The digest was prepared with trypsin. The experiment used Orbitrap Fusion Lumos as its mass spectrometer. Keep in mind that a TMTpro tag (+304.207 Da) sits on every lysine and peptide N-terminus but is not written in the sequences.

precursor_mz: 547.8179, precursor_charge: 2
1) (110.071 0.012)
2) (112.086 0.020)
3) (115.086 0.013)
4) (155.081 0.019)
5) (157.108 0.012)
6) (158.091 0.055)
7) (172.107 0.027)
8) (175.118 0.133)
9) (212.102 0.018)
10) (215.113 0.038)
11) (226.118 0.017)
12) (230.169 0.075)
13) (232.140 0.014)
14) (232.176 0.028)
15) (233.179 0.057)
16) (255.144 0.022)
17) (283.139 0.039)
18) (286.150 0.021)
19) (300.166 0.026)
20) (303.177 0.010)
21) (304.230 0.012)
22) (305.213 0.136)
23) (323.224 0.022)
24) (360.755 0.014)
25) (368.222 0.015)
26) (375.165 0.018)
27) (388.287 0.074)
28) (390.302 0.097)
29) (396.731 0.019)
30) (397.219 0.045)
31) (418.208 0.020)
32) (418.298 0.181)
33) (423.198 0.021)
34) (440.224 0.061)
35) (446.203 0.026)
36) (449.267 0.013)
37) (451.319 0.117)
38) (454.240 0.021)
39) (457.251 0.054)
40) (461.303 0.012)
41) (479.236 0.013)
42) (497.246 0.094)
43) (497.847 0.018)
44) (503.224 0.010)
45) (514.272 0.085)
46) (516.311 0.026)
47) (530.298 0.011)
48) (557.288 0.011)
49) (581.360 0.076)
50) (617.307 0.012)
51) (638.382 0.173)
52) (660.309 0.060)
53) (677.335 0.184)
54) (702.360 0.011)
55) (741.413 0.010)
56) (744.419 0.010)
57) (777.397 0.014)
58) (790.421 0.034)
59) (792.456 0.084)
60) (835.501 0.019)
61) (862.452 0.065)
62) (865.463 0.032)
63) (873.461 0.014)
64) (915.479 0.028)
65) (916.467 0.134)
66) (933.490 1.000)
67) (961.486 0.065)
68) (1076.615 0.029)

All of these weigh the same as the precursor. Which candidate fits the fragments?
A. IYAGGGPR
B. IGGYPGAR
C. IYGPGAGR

C, i.e. IYGPGAGR. Count of matched b and y ions: 5 for A, 5 for B and 10 for C.

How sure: 0.99
Assignments: imm(R-NH3) 112.086 | y(1)-H2O 157.108 | y(1)-NH3 158.091 | y(1) 175.118 | int(GPG) 212.102 | y(2)-NH3 215.113 | int(PGA) 226.118 | y(2) 232.140 | int(GPGA) 283.139 | y(3)-NH3 286.150 | y(3) 303.177 | intact tag 305.213 | int(YGPG) 375.165 | a(1) 390.302 | b(1) 418.298 | y(5)-NH3 440.224 | y(5) 457.251 | y(6)-NH3 497.246 | y(6) 514.272 | b(2) 581.360 | b(3) 638.382 | y(7)-NH3 660.309 | y(7) 677.335 | b(5) 792.456